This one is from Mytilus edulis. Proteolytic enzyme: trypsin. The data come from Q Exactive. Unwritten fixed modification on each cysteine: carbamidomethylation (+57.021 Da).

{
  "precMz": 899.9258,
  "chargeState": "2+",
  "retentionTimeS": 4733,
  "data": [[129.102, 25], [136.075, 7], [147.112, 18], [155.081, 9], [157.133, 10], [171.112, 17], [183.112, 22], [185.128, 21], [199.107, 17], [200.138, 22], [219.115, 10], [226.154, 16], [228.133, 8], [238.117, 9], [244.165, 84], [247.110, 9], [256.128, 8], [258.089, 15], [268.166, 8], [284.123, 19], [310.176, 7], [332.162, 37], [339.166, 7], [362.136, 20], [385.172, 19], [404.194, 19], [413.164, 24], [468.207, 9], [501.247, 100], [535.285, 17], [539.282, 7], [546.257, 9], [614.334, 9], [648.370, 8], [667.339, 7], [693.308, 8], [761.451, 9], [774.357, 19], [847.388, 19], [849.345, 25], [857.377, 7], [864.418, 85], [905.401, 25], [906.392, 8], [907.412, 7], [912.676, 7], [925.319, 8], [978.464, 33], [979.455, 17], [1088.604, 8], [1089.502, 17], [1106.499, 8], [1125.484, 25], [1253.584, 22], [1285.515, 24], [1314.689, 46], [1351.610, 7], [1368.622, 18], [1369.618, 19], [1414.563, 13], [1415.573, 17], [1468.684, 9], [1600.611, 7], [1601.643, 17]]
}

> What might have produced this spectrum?
1. ALM[Oxidation]VDFQNPNNTQYK (0.99)

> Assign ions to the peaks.
129.10 y1-H2O
136.08 imm. Y
147.11 y1
157.13 a2
185.13 b2
268.17 b3-CH4SO
310.18 y2
332.16 b3
362.14 internal-M[Oxidation]VD
539.28 y4
546.26 b5
847.39 y7-NH3
864.42 y7
978.46 y8
1089.50 y9-NH3
1253.58 y10
1368.62 y11
1369.62 y11 M+1

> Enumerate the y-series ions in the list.
y1, y2, y4, y7, y8, y10 and y11.

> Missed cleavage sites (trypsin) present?
No.

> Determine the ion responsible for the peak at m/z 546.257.
Peak at m/z 546.257, assigned b5: the first 5 residues (ALMVD), charge 1+.

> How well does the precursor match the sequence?
We calculate m/z 899.9251, so the error is +0.8 ppm.